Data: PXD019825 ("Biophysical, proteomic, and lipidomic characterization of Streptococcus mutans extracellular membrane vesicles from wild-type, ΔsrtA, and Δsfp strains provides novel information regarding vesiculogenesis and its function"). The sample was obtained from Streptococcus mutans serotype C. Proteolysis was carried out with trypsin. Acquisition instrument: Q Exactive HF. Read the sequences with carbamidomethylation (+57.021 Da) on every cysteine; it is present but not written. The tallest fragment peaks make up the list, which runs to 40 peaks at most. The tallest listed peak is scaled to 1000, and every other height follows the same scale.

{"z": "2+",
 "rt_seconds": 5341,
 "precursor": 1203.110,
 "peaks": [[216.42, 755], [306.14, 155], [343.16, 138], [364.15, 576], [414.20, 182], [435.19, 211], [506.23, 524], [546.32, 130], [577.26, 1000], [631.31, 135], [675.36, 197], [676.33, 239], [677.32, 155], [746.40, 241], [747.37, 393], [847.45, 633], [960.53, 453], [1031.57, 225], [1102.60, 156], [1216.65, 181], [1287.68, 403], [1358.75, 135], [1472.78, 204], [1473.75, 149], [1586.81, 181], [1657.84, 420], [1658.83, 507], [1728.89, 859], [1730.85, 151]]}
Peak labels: 546.32 is y5, 675.36 is y6 +E, 746.40 is y7 +A, 847.45 is y8 +T, 960.53 is y9 +L, 1031.57 is y10 +A, 1102.60 is y11 +A, 1216.65 is y12 +N, 1287.68 is y13 +A, 1358.75 is y14 +A, 1472.78 is y15 +N, 1586.81 is y16 +N, 1657.84 is y17 +A, 1728.89 is y18 +A, 306.14 is b3 +AAY, 435.19 is b4 +E, 506.23 is b5 +A, 577.26 is b6 +A, 676.33 is b7 +V, 747.37 is b8 +A, 1658.83 is b18, 364.15 is internal AYE
Peptide matches:
1. AAYEAAVAANNAANAALTAENTAIK as its M+1 isotope 0.90
Modified residues: none
Elemental formula: C102H166N30O37
Monoisotopic mass: 2403.2030 Da
Share of listed intensity explained: 83%
Neutral mass: 2404.205 Da (M+1 peak)
Residues whose order the peaks leave open: A1-Y3, N21-K25